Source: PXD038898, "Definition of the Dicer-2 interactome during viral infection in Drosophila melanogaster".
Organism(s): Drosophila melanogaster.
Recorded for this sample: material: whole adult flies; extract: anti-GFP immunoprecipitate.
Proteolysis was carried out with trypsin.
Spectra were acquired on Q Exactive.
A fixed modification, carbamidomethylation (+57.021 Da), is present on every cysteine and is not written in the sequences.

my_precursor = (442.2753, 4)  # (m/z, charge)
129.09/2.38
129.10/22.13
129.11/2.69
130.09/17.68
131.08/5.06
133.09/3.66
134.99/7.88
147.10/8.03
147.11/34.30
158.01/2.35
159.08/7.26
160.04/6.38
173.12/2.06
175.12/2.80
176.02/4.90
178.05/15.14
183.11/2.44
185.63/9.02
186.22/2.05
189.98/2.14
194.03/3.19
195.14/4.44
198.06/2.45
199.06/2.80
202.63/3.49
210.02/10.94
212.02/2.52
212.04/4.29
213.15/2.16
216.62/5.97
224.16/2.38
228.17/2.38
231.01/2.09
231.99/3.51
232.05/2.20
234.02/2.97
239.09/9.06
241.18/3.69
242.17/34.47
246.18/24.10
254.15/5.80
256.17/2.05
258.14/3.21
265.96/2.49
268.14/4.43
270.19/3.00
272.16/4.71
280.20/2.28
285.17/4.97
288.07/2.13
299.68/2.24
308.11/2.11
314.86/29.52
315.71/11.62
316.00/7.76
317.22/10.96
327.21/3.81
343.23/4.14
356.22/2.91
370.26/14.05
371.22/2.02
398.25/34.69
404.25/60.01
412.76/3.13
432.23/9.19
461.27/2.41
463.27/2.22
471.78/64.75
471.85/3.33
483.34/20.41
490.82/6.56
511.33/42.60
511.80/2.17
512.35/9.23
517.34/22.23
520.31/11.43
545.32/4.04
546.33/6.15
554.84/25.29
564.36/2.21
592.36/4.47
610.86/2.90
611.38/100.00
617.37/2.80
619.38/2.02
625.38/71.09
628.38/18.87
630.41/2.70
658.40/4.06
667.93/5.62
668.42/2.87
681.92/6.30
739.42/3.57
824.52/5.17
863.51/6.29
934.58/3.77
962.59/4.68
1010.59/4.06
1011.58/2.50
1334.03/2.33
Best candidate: LRGALFQRPPLISAVK
Match confidence: almost certain
Not ruled out: none close
Modified residues: none | Molecular formula: C82H140N24O19 | Error: -0.3 ppm | Intensity explained: 63% | Backbone bonds with an ion: 14 of 15 | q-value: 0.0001 | Order not shown by the fragments: L1-R2
Interpreted peaks: y1-H2O at 129.10; y1-NH3 at 130.09; internal-SA-CO at 131.08; y1 at 147.11; internal-SA at 159.08; y4²⁺ at 202.63; y2-H2O at 228.17; y2 at 246.18; internal-ISA-H2O at 254.15; b5²⁺ at 256.17; internal-SAV at 258.14; b2 at 270.19; internal-ISA at 272.16; internal-QR at 285.17; b8³⁺ at 314.86; y6²⁺ at 315.71; y3 at 317.22; b3 at 327.21; a4 at 370.26; b4 at 398.25; y4 at 404.25; y8²⁺ at 412.76; internal-FQR at 432.23; b8-NH3²⁺ at 463.27; b8²⁺ at 471.78; a5 at 483.34; y9²⁺ at 490.82; b5 at 511.33; y5 at 517.34; b9²⁺ at 520.31; internal-LFQR at 545.32; y10-NH3²⁺ at 546.33; y10²⁺ at 554.84; y11-H2O²⁺ at 619.38; b11²⁺ at 625.38; y11²⁺ at 628.38; a6 at 630.41; b6 at 658.40; b12²⁺ at 681.92; y8 at 824.52